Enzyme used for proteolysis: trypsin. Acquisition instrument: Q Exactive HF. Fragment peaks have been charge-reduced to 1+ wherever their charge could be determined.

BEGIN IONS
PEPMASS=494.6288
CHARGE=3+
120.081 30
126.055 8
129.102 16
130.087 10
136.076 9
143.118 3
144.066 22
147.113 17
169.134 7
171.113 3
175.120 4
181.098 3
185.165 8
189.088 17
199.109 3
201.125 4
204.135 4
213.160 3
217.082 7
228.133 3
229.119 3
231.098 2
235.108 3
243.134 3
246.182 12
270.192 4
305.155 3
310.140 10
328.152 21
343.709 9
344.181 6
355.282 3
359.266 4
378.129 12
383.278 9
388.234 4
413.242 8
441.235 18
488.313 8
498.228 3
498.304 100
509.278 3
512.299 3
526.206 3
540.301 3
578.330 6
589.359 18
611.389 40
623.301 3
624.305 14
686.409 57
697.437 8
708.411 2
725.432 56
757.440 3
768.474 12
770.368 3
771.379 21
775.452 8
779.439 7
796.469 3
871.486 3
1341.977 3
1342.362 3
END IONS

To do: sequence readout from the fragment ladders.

Precursor m/z 494.6288, charge 3+, neutral mass 1480.865 Da.

The y ions, taken from the C-terminus, build up from water plus a proton (19.018):
y1 147.113: +128.095 = K
y2 246.182: +99.069 = V
y3 359.266: +113.084 = L/I
y4 488.313: +129.047 = E
y5 589.359: +101.046 = T
y6 686.409: +97.050 = P
y7 757.440: +71.031 = A
y8 871.486: +114.046 = N
Step from the last y ion to MH+: 610.39 = a gap, not read here

b ions: N-terminus first, starting mass one proton (1.007):
b2 270.192: +269.185 = a gap that could be L/I + R
b3 383.278: +113.086 = L/I
b4 498.304: +115.026 = D
b5 611.389: +113.085 = L/I
b6 725.432: +114.043 = N
b7 796.469: +71.037 = A

Reading, N- to C-terminus: <269.185>LDLNAPTELVK (unresolved stretches are given as masses). Any L could be I.

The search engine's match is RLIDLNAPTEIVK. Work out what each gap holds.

The gap of 269.185 is RL, calculated 269.185.
Total: 1480.861 Da calculated, 1480.865 Da from the precursor.

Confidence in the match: secure
Fragment assignments: 147.113: y1, 246.182: y2, 359.266: y3, 488.313: y4, 589.359: y5, 686.409: y6, 343.709: y6(2+), 757.440: y7, 871.486: y8, 270.192: b2, 383.278: b3, 498.304: b4, 611.389: b5, 725.432: b6, 796.469: b7, 129.102: y1-18, 130.087: y1-17, 708.411: b6-17, 779.439: b7-17, 355.282: a3, 697.437: a6, 768.474: a7, 171.113: internal-PT-28, 181.098: internal-PT-18, 185.165: internal-IV-28, 199.109: internal-PT, 201.125: internal-ID-28, 213.160: internal-IV, 228.133: internal-LN, 229.119: internal-ID, 231.098: internal-TE, 243.134: internal-EI, 310.140: internal-PTE-18, 328.152: internal-PTE, 344.181: internal-TEI, 441.235: internal-PTEI, 540.301: internal-PTEIV